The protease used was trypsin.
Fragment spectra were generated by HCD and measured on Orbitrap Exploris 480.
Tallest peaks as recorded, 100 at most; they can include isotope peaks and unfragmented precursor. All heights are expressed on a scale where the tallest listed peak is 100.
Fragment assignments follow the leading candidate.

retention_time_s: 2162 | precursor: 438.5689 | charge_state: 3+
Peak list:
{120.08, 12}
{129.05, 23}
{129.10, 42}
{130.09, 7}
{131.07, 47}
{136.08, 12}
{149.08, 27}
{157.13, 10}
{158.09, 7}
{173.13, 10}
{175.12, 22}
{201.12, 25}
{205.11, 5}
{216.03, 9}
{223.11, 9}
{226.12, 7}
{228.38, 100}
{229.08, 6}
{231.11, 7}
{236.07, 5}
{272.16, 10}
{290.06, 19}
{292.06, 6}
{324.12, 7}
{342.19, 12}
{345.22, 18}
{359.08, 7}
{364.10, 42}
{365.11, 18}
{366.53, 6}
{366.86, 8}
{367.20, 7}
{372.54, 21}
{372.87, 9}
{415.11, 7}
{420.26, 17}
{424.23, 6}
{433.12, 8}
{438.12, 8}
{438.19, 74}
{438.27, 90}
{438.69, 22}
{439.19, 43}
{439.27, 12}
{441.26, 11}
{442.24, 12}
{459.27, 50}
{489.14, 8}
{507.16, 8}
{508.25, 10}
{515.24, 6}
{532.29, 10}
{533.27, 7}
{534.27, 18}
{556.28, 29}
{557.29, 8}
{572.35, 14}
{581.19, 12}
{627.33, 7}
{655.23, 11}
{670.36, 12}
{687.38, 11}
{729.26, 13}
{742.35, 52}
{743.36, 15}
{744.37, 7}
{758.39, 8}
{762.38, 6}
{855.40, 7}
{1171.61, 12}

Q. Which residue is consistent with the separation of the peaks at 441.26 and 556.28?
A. The spacing of 115.02 matches aspartate (D), whose residue mass is 115.03.

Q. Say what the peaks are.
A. 175.12 is y1 +R; 345.22 is y3 +GL; 459.27 is y4 +N; 572.35 is y5 +I; 687.38 is y6 +D; 342.19 is b3 +RQG; 441.26 is b4 +V; 556.28 is b5 +D; 742.35 is b7 +AD; 158.09 is y1-NH3; 442.24 is y4-NH3; 670.36 is y6-NH3; 424.23 is b4-NH3; 557.29 is b5 iso1

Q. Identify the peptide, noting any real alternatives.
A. RQGVDADINGLR, probability 0.99

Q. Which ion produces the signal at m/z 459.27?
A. The ion y4 gives the peak at m/z 459.27; it corresponds to the last 4 residues (NGLR), charge 1+.

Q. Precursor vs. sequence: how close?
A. The calculated value is m/z 438.5689, and the resulting error is +0.1 ppm.